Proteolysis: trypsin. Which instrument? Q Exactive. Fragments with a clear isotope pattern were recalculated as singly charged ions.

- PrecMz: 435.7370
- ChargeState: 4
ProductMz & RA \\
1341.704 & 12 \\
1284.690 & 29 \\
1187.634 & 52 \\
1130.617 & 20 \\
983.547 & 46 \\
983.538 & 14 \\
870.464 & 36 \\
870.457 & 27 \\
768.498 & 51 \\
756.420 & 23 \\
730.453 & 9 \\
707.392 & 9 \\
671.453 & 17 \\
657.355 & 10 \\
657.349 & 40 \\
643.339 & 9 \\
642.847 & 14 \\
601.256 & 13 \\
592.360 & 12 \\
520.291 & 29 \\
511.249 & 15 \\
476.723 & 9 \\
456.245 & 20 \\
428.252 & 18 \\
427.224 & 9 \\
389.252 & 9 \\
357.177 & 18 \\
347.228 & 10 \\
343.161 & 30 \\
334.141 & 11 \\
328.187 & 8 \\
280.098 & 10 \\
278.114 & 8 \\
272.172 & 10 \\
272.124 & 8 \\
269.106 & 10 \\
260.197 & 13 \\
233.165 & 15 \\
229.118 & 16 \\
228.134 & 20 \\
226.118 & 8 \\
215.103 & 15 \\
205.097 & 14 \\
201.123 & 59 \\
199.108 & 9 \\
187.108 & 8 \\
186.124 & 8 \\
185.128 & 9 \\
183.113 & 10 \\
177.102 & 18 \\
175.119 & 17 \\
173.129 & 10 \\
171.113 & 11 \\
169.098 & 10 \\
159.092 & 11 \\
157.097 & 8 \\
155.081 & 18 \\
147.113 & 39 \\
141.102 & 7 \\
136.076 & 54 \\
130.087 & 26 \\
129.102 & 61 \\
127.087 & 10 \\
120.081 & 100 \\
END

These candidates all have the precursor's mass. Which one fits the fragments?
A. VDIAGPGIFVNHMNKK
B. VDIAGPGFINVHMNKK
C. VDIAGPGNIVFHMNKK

B; VDIAGPGFINVHMNKK. Matching the b and y ions to the spectrum gives 13 for A, 15 for B and 12 for C.

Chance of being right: 0.99
Marked peaks: immonium F = 120.081, int(GP-CO) = 127.087, y1-H2O = 129.102, y1-NH3 = 130.087, y1 = 147.113, int(GP) = 155.081, int(GF-CO) = 177.102, int(IA) = 185.128, a2 = 187.108, int(DI-CO) = 201.123, int(GF) = 205.097, b2 = 215.103, int(AGP) = 226.118, int(IN) = 228.134, int(DI) = 229.118, int(HM) = 269.106, b3 = 328.187, int(DIAG) = 357.177, y3 = 389.252, y7-NH3²⁺ = 427.224, a5 = 428.252, b5 = 456.245, y4 = 520.291, y11²⁺ = 642.847, y5 = 657.349, y6 = 756.420, b9 = 870.464, y8 = 983.547, y9 = 1130.617, y10 = 1187.634, y11 = 1284.690, y12 = 1341.704